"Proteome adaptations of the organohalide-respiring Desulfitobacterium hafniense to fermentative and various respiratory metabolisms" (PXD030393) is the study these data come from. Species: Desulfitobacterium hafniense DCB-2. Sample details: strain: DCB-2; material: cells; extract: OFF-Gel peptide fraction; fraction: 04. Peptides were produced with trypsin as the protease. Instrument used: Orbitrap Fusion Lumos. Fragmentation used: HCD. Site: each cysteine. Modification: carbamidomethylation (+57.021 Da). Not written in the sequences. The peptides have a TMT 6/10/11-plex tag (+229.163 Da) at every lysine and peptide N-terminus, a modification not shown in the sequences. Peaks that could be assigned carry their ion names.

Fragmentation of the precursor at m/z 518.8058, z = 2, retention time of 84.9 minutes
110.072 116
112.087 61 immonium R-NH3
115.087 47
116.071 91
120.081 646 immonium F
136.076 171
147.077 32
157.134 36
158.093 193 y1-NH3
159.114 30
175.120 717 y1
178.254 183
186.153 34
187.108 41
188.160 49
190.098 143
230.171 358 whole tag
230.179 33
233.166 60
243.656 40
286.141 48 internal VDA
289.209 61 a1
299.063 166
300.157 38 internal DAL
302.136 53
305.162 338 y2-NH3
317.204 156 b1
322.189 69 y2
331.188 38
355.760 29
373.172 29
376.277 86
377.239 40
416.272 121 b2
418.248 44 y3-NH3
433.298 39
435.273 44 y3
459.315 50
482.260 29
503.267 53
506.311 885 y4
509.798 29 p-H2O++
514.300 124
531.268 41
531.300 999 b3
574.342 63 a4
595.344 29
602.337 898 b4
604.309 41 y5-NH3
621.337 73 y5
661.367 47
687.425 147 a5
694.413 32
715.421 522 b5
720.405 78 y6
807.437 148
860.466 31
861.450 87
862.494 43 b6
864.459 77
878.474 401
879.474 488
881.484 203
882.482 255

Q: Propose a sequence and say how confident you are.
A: SVDALFR [99%]

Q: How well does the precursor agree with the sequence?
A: A theoretical m/z of 518.8031 puts the error at +5.3 ppm.

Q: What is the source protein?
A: ABC transporter related (Dhaf_2548, B8FV66), residues 221 to 227.

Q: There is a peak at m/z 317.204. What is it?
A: The identity of the m/z 317.204 peak is b1: the first residue (S), charge 1+.

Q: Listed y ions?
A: y1, y2, y3, y4, y5 and y6.